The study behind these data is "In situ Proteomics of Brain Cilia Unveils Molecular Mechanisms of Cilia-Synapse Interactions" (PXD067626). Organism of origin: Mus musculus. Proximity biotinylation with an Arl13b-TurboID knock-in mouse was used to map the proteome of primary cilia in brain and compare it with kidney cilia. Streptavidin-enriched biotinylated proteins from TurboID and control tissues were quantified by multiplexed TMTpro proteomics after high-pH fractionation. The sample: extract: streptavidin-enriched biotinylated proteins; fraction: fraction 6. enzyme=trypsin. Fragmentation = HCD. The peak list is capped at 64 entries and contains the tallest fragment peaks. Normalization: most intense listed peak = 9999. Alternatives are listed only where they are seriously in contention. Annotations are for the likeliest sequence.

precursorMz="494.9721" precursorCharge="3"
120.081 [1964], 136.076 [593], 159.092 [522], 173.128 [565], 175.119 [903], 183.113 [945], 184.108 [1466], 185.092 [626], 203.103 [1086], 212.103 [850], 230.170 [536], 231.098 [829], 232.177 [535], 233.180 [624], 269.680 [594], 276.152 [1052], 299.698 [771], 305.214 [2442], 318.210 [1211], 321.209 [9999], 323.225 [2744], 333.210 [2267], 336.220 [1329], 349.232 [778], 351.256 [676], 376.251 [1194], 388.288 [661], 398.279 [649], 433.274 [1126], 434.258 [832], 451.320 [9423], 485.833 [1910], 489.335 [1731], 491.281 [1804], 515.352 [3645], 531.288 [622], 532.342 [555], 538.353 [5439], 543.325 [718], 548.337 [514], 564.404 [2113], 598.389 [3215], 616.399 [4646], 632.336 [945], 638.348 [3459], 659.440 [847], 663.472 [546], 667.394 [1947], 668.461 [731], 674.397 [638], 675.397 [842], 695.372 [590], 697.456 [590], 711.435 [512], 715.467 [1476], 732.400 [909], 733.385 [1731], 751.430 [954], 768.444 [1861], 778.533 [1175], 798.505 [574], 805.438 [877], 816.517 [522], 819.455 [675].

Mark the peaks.
ion	m/z
y2^2+	269.68
tag ion	305.21
y5^2+	434.26
y1	451.32
b2	515.35
y2	538.35
b3-H2O	598.39
b3	616.40
y3	667.39
b4-H2O	697.46
b4	715.47
y4	768.44
b5-H2O	798.51
b5	816.52

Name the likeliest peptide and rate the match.
- [+304.2071]-PITVTESK[+304.2071], probability 0.99

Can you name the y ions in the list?
y1, y2, y3, y4 and y5.